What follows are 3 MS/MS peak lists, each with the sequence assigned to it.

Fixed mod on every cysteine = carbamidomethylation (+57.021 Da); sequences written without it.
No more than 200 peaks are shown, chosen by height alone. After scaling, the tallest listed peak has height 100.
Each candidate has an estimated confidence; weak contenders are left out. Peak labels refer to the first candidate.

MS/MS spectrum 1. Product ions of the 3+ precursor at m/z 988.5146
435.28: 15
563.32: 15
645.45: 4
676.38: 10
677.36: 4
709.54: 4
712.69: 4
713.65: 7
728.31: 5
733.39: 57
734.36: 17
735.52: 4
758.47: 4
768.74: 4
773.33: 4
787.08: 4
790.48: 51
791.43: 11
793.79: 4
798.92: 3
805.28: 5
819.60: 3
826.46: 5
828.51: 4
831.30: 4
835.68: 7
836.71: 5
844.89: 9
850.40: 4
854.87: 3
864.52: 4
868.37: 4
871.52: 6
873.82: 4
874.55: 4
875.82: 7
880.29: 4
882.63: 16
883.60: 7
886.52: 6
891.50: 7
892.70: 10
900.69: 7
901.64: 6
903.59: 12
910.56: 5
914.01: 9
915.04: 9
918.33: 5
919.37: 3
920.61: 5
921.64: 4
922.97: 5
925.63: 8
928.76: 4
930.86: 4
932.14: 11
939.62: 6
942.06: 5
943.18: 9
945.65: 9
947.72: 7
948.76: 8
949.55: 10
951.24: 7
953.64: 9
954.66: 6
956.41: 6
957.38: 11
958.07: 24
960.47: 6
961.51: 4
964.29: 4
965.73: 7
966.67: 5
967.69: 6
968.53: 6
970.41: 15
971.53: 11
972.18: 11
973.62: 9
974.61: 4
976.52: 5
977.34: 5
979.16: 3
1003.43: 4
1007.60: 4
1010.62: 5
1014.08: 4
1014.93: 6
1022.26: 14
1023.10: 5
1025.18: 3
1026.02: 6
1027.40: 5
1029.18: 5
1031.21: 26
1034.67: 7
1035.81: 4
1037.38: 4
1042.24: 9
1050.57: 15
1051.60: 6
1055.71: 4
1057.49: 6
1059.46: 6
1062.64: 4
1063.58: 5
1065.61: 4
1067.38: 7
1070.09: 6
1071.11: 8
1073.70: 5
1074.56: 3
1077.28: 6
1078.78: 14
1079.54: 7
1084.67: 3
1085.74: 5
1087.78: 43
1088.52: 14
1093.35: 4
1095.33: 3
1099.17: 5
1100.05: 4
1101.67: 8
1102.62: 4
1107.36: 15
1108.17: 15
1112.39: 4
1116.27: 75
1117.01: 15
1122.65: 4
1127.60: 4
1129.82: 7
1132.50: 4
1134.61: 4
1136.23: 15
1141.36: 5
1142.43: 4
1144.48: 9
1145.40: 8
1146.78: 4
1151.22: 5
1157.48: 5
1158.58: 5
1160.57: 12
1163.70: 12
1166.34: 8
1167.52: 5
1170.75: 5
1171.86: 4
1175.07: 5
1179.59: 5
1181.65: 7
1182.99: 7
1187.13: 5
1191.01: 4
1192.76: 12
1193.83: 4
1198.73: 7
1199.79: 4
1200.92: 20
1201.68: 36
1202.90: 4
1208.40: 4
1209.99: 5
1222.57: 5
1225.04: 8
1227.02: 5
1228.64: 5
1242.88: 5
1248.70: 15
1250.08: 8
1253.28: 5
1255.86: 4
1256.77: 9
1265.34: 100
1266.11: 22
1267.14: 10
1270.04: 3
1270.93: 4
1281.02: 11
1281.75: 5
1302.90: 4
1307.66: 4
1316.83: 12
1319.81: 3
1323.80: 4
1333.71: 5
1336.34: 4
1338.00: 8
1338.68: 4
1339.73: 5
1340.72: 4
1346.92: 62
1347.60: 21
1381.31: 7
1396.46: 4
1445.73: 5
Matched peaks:
* 435.28 = y3 +YPR
* 563.32 = y4 +Q
* 676.38 = y5 +L
* 733.39 = y6 +G
* 790.48 = y7 +G
* 903.59 = y8 +I
* 1050.57 = y9 +F
* 1163.70 = y10 +L
* 844.89 = b14^2
* 957.38 = b16^2 +LL
* 1031.21 = b17^2 +F
* 1087.78 = b18^2 +I
* 1116.27 = b19^2 +G
* 1144.48 = b20^2 +G
* 1265.34 = b22^2 +LQ
* 1346.92 = b23^2 +Y
* 1022.26 = b17-18^2
* 1078.78 = b18-18^2
* 677.36 = y5 13C
* 734.36 = y6 13C
* 791.43 = y7 13C
* 1051.60 = y9 13C
Sequences that fit:
1) AHQNTLENYPQFLMLLFIGGLQYPR - 0.99
Modifications: none | Calculated mass: 2962.5164 Da | Source protein: Glutathione S-transferase 3, mitochondrial (A0A8W8KKF6)

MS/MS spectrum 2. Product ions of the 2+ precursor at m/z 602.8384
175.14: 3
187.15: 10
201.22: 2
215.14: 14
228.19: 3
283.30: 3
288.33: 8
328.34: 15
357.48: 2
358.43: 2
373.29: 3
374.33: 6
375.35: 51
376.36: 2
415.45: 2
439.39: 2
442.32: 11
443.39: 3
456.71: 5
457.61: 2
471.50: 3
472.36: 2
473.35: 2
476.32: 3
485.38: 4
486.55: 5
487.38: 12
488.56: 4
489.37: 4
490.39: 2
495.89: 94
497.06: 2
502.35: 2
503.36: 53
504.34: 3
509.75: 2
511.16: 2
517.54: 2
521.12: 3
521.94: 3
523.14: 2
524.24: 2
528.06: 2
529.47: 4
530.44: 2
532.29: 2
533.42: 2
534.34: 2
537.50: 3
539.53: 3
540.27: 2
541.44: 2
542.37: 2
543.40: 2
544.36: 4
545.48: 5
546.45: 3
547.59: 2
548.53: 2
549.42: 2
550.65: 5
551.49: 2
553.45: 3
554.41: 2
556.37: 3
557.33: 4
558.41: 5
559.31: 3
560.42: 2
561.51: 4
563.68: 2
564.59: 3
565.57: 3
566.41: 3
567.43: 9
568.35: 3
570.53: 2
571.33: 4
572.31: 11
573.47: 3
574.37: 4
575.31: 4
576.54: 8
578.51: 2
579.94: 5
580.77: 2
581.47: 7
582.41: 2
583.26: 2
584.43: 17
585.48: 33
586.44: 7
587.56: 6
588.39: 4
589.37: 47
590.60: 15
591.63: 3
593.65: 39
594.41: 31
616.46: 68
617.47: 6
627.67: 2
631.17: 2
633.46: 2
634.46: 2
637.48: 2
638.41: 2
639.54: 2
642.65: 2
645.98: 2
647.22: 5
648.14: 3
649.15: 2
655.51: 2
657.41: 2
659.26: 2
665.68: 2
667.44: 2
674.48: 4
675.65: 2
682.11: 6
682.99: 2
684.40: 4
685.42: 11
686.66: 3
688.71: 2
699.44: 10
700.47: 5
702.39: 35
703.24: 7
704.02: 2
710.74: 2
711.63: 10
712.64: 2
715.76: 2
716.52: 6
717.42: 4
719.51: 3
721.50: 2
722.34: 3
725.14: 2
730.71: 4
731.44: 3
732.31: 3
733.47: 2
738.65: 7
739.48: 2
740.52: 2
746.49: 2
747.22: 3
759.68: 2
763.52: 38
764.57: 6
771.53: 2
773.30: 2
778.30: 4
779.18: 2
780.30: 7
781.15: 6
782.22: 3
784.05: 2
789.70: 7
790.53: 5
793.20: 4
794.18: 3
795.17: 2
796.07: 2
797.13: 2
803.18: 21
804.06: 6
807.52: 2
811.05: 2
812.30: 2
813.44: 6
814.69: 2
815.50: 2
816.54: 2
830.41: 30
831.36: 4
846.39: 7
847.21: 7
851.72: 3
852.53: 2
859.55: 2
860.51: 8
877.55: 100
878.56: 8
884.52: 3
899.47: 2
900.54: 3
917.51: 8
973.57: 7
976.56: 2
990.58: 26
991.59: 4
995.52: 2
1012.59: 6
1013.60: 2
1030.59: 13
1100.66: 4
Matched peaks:
* 175.14 = y1 +R
* 288.33 = y2 +L
* 375.35 = y3 +S
* 503.36 = y4 +Q
* 616.46 = y5 +I
* 763.52 = y6 +F
* 877.55 = y7 +N
* 990.58 = y8 +I
* 495.89 = y8^2
* 215.14 = b2 +DV
* 328.34 = b3 +I
* 442.32 = b4 +N
* 589.37 = b5 +F
* 702.39 = b6 +I
* 830.41 = b7 +Q
* 917.51 = b8 +S
* 1030.59 = b9 +L
* 485.38 = y4-18
* 571.33 = b5-18
* 572.31 = b5-17
* 684.40 = b6-18
* 685.42 = b6-17
* 813.44 = b7-17
* 900.54 = b8-17
* 1012.59 = b9-18
* 187.15 = a2
* 593.65 = p-18^2
* 376.36 = y3 13C
* 443.39 = b4 13C
* 504.34 = y4 13C
* 573.47 = b5-17 13C
* 617.47 = y5 13C
* 703.24 = b6 13C
* 764.57 = y6 13C
* 831.36 = b7 13C
* 878.56 = y7 13C
* 991.59 = y8 13C
Sequences that fit:
1) DVINFIQSLR - 0.99
Modifications: none | Calculated mass: 1203.6612 Da | Source protein: NADH dehydrogenase [ubiquinone] 1 alpha subcomplex subunit 7 (A0A8W8K8P3)

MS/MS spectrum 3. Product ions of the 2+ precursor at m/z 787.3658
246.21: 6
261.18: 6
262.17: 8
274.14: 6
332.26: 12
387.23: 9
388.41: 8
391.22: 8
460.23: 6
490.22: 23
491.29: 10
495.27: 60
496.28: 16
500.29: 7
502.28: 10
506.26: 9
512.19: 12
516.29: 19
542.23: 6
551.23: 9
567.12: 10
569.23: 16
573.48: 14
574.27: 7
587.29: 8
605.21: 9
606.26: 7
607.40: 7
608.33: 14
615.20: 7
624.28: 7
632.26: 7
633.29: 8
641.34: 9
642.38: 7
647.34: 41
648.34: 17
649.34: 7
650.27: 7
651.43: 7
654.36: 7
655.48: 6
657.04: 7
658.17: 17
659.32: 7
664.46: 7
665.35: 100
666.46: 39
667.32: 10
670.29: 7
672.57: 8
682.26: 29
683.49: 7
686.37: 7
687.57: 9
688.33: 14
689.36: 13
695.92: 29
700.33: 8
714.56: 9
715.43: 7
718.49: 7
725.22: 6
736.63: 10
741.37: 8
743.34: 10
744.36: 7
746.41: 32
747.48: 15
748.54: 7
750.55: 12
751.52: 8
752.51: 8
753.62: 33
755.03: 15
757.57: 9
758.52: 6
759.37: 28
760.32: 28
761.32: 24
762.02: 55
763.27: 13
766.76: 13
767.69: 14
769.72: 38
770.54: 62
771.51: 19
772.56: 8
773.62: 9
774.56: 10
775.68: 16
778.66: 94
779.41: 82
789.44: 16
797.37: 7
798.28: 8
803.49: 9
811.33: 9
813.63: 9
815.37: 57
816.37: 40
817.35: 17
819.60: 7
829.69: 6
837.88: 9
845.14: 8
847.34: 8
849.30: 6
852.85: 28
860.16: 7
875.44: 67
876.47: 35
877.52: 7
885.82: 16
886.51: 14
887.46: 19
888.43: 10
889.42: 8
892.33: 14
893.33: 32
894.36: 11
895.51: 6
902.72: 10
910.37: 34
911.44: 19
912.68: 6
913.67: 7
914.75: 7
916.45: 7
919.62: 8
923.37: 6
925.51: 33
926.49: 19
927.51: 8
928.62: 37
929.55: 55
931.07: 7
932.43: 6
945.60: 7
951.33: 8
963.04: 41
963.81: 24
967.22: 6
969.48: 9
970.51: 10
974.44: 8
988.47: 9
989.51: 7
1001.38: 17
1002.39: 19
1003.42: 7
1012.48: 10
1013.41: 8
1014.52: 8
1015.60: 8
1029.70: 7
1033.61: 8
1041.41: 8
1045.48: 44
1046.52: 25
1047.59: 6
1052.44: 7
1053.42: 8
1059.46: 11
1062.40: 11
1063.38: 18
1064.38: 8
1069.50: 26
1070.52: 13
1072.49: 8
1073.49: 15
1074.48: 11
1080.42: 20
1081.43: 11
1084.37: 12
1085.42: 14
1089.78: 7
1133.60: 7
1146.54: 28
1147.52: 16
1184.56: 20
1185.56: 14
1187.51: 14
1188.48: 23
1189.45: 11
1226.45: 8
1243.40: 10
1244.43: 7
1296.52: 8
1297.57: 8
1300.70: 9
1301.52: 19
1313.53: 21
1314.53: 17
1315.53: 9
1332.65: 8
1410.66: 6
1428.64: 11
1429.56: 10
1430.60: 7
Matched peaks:
* 262.17 = y2 +DK
* 490.22 = y4 +PM
* 605.21 = y5 +D
* 718.49 = y6 +I
* 815.37 = y7 +P
* 886.51 = y8 +A
* 1001.38 = y9 +D
* 1072.49 = y10 +A
* 1187.51 = y11 +D
* 1300.70 = y12 +L
* 274.14 = b2 +CL
* 387.23 = b3 +L
* 502.28 = b4 +D
* 688.33 = b6 +AD
* 759.37 = b7 +A
* 969.48 = b9 +PI
* 1084.37 = b10 +D
* 587.29 = y5-18
* 797.37 = y7-18
* 670.29 = b6-18
* 741.37 = b7-18
* 246.21 = a2
* 778.66 = p-18^2
* 491.29 = y4 13C
Sequences that fit:
1) CLLDADAPIDPMDK - 0.90
Modifications: only the fixed ones | Calculated mass: 1572.7164 Da

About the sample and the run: The sample was prepared from Magallana gigas. Proteins were proteolysed with trypsin. Low-resolution MS/MS; allow 0.5 m/z on fragment masses.